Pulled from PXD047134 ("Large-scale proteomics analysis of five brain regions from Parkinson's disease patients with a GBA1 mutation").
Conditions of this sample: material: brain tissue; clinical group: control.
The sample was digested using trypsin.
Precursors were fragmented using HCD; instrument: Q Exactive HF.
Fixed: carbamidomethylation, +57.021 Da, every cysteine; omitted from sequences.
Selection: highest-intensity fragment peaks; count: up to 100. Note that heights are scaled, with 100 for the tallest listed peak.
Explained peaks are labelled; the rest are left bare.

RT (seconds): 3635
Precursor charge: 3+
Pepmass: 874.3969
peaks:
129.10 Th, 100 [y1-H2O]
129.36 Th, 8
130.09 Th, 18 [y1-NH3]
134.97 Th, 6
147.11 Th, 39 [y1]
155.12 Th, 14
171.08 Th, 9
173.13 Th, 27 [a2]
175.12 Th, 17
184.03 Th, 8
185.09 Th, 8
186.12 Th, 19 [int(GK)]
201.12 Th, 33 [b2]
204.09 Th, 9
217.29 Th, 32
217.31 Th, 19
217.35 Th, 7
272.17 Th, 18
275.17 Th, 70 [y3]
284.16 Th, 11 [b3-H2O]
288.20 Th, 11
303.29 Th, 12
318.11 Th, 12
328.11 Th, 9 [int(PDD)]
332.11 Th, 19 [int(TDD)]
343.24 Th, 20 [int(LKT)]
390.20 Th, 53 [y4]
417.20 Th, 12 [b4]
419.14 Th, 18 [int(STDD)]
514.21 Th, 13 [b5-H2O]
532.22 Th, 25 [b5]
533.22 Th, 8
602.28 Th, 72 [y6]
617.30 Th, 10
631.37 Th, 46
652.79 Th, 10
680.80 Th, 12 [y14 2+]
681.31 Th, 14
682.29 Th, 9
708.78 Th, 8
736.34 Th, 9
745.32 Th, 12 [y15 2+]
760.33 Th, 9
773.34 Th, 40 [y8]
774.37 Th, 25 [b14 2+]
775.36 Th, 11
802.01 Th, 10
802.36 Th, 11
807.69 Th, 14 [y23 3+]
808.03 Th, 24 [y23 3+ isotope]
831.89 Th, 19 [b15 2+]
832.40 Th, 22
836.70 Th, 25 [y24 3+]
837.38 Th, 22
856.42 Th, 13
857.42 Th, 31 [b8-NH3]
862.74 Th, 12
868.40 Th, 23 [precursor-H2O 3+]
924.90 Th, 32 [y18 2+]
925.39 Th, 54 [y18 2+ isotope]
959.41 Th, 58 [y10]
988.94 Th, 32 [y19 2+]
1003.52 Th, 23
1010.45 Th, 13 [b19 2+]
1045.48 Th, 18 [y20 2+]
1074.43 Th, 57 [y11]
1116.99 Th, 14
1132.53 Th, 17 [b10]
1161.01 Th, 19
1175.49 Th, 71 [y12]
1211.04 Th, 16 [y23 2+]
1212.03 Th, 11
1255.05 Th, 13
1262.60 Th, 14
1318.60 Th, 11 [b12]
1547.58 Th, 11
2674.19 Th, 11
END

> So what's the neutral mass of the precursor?
2620.169 Da, the result of (m/z minus 1.00728) times 3.

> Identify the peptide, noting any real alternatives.
1. LSTDDLKTEEEGKTDGEGNPDDGAK (prob. 99%)